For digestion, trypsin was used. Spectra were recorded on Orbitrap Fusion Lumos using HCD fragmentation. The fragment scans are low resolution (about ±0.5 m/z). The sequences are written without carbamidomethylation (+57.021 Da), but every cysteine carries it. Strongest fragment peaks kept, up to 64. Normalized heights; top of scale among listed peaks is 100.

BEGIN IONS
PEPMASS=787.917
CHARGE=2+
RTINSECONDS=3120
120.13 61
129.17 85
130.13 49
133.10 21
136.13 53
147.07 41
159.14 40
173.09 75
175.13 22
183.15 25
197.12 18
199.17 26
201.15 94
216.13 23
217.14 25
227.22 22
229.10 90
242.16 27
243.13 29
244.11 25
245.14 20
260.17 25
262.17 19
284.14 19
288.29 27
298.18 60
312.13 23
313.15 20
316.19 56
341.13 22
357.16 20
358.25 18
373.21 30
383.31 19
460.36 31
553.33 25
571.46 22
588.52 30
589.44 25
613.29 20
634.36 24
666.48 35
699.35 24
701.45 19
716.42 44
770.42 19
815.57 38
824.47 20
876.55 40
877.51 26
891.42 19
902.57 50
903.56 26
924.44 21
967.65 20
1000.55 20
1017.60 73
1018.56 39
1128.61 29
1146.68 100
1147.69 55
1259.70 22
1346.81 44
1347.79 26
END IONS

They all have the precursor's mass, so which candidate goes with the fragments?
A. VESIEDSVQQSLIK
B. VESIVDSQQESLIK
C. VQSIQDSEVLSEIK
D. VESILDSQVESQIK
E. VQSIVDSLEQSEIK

A.

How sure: 0.99
Peak labels: 129.17 [y1-H2O]; 147.07 [y1]; 201.15 [a2]; 229.10 [b2]; 242.16 [y2-H2O]; 243.13 [y2-NH3]; 260.17 [y2]; 288.29 [a3]; 298.18 [b3-H2O]; 316.19 [b3]; 373.21 [y3]; 460.36 [y4]; 571.46 [y5-NH3]; 588.52 [y5]; 699.35 [y6-NH3]; 716.42 [y6]; 815.57 [y7]; 902.57 [y8]; 903.56 [y8 M+1]; 1000.55 [y9-NH3]; 1017.60 [y9]; 1018.56 [y9 M+1]; 1128.61 [y10-H2O]; 1146.68 [y10]; 1147.69 [y10 M+1]; 1259.70 [y11]; 1346.81 [y12]; 1347.79 [y12 M+1]